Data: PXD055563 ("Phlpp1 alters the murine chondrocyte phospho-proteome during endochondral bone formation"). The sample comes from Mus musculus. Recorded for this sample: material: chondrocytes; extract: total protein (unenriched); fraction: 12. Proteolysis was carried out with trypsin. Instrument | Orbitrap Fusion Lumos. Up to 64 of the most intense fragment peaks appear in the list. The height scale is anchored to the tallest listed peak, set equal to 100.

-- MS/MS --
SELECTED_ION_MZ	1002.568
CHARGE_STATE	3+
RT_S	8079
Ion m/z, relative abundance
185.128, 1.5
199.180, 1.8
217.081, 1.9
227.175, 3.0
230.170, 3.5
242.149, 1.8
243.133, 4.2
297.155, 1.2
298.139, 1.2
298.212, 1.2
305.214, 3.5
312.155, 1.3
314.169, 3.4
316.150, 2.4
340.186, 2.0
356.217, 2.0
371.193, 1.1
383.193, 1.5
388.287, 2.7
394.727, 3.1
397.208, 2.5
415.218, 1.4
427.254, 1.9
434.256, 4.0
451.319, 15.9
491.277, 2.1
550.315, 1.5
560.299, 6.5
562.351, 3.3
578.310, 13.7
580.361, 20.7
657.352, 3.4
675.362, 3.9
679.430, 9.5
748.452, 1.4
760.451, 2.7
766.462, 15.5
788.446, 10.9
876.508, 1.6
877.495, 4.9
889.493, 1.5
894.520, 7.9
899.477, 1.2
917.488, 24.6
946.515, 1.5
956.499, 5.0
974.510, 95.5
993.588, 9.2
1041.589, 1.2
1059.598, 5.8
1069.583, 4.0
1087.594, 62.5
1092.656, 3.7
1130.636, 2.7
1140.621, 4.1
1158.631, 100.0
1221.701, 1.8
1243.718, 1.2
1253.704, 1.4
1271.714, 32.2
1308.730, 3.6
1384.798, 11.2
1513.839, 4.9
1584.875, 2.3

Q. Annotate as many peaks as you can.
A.
451.319 y1 +K[TMTpro]
580.361 y2 +E
679.430 y3 +V
766.462 y4 +S
894.520 y5 +Q
993.588 y6 +V
1092.656 y7 +V
1221.701 y8 +E
1308.730 y9 +S
434.256 b1 +[TMTpro]-E
491.277 b2 +G
578.310 b3 +S
675.362 b4 +P
788.446 b5 +L
917.488 b6 +E
974.510 b7 +G
1087.594 b8 +L
1158.631 b9 +A
1271.714 b10 +L
1384.798 b11 +L
1513.839 b12 +E
1584.875 b13 +A
562.351 y2-H2O
748.452 y4-H2O
876.508 y5-H2O
877.495 y5-NH3
560.299 b3-H2O
657.352 b4-H2O
899.477 b6-H2O
956.499 b7-H2O
1069.583 b8-H2O
1140.621 b9-H2O
1253.704 b10-H2O
550.315 a3
760.451 a5
889.493 a6
946.515 a7
1059.598 a8
1130.636 a9
1243.718 a10
185.128 int(LA)
199.180 int(LL-CO)
217.081 int(SE)
227.175 int(LL)
242.149 int(GLA)
243.133 int(LE)
298.139 int(SEV-H2O)
298.212 int(LAL)
314.169 int(LEA)
316.150 int(SEV)
340.186 int(PLE)
356.217 int(LLE)
371.193 int(EGLA)
397.208 int(PLEG)
415.218 int(SEVV)
427.254 int(ALLE)
305.214 whole tag

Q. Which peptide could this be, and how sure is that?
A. [TMTpro]-EGSPLEGLALLEALSEVVQSVEK[TMTpro]
Confidence in the match: very high, 99%
Competing matches: none in contention

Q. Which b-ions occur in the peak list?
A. b1, b2, b3, b4, b5, b6, b7, b8, b9, b10, b11, b12 and b13.

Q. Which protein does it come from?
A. Elongator complex protein 1 (Elp1, Q7TT37), residues 1210 to 1232.

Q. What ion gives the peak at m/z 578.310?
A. The ion b3 gives the peak at m/z 578.310; it corresponds to the first 3 residues (EGS), charge 1+.